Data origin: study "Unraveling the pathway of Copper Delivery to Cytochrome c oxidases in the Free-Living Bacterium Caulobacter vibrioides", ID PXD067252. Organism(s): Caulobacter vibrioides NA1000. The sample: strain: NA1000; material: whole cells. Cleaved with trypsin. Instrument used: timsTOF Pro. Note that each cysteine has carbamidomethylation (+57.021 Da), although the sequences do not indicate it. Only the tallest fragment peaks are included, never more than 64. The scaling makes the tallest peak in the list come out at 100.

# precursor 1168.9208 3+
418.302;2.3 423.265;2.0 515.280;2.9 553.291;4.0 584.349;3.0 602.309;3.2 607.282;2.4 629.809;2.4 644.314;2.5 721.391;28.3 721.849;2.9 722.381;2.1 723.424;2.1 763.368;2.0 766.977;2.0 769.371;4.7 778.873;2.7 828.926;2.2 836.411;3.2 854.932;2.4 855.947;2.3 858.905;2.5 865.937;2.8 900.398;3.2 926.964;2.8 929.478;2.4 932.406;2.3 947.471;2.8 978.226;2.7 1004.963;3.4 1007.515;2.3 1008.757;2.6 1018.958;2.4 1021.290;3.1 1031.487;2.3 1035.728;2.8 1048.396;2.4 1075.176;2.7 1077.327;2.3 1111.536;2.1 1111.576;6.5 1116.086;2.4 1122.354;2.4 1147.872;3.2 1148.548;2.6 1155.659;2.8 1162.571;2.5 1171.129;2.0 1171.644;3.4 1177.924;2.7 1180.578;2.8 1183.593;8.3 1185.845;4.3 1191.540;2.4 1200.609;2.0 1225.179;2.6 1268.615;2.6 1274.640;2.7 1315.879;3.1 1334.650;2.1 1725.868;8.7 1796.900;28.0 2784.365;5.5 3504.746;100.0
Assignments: y3+ = 423.265; y6+ = 721.391; y10++ = 553.291; y16++ = 854.932; b11++ = 607.282; b17+ = 1725.868; b18+ = 1796.900; b19++ = 947.471; b28+ = 2784.365; b15-H2O++ = 769.371; b27-NH3++ = 1334.650; precursor+ = 3504.746
Peptide: EHQTGQQYAGIAITGVAAPASSFNPSTVPSNYLK, 60%